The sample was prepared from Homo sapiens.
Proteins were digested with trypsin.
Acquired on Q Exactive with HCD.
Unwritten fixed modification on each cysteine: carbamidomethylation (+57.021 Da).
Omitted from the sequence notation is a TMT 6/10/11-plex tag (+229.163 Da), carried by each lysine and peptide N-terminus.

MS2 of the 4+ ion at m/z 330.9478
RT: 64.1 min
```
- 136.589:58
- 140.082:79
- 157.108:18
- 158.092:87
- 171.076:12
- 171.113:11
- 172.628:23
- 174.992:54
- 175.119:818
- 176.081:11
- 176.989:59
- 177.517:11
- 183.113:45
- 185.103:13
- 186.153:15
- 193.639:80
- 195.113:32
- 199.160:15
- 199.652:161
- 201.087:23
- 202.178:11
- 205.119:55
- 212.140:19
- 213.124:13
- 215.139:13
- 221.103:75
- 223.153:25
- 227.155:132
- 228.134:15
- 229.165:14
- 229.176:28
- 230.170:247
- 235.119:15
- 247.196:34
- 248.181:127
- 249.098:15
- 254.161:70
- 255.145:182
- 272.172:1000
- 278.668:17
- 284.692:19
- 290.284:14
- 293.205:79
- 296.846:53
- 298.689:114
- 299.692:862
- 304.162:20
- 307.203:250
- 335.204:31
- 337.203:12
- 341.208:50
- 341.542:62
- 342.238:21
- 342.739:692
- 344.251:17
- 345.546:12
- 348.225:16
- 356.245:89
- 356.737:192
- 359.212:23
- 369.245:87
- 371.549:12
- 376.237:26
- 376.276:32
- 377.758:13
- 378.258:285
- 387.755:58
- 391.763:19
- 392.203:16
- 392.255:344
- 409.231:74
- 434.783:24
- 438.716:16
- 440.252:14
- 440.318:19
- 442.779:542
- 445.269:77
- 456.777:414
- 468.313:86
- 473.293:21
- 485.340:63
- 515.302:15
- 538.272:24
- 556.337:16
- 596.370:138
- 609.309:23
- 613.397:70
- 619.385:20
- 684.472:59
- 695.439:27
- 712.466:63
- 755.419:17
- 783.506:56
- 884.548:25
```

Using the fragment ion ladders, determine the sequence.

The precursor has m/z 330.9478 and charge 4+, which gives a neutral mass of 1319.762 Da.

From the C-terminus, the y series, with water plus one proton (19.018) as its origin:
y1 175.119: +156.101 = R
y2 272.172: +97.053 = P
y3 409.231: +137.059 = H
y4 538.272: +129.041 = E
y5 609.309: +71.037 = A
End of the y ladder to MH+: 711.46 = an open gap

b-ion series, N-terminus onward, starting at 1.007 (a proton):
b2 485.340: +484.333 = maybe R + V, after taking off the terminal +229.16; order not shown
b3 613.397: +128.057 = Q
b4 712.466: +99.069 = V
b5 783.506: +71.040 = A

What the steps support is <gap 484.333>QVAEHPR; they leave the rest open.

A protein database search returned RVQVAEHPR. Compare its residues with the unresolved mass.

484.333 Da is (tmt)-RV, whose residues add up to 484.332.
Calculated mass 1319.763 Da; observed 1319.762 Da.

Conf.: firm
Interpreted peaks:
y1 175.119
y2 272.172
y2++ 136.589
y3 409.231
y3++ 205.119
y4 538.272
y5 609.309
b1++ 193.639
b2 485.340
b3 613.397
b3++ 307.203
b4 712.466
b4++ 356.737
b5 783.506
b5++ 392.255
b6++ 456.777
y1-H2O 157.108
y1-NH3 158.092
y2-H2O 254.161
y2-NH3 255.145
y3-NH3 392.203
b2-NH3 468.313
b3-NH3 596.370
b3-NH3++ 298.689
b4-NH3 695.439
b4-NH3++ 348.225
a4 684.472
int. VA 171.113
int. AE 201.087
int. VQ 228.134
int. HP 235.119
tag ion 230.170